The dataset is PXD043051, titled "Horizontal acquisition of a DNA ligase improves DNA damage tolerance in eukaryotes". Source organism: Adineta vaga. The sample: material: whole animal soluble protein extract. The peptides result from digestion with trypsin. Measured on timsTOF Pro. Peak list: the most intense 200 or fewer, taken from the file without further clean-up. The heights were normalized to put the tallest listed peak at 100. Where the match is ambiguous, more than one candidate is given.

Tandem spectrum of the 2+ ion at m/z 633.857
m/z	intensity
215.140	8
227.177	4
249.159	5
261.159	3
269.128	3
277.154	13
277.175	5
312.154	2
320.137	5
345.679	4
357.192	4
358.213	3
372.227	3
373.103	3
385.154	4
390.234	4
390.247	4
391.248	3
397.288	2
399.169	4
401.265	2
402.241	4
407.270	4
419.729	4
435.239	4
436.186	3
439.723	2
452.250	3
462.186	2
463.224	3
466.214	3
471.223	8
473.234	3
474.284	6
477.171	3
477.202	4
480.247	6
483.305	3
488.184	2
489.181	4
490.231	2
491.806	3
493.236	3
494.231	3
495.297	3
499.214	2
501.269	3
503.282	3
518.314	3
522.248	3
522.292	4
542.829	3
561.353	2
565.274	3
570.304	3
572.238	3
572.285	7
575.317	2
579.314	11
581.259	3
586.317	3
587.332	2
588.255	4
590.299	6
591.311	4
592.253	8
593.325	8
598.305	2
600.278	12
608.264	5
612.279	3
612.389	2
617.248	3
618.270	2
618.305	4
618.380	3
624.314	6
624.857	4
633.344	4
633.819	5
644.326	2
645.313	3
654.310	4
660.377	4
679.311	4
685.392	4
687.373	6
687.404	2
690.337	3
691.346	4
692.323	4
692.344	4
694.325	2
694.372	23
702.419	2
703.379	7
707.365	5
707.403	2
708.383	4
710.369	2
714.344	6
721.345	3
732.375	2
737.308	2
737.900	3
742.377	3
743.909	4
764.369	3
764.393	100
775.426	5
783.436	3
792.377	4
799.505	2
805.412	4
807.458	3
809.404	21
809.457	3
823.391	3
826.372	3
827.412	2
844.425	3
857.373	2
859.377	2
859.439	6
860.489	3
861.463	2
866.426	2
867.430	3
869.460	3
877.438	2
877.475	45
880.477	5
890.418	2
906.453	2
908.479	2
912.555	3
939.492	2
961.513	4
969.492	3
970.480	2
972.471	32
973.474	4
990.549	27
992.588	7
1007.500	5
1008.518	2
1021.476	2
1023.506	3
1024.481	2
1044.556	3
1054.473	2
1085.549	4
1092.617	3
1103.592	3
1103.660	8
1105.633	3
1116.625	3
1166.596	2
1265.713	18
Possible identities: {"YLLLGQGDFIK": 0.99}
Modifications: none
Formula: C61H95N13O16
Measured neutral mass: 1265.699 Da
Stretches of unproven order: I10-K11
Matched peaks: a2 249.159; b2 277.154; y6-NH3^2 345.679; b3-H2O 372.227; b3 390.234; y3 407.270; y4 522.292; y5 579.314; parent-H2O^2 624.857; y6-NH3 690.337; y6 707.365; y7 764.393; y8 877.475; y9 990.549; b9 1007.500; b10-NH3 1103.592; y10 1103.660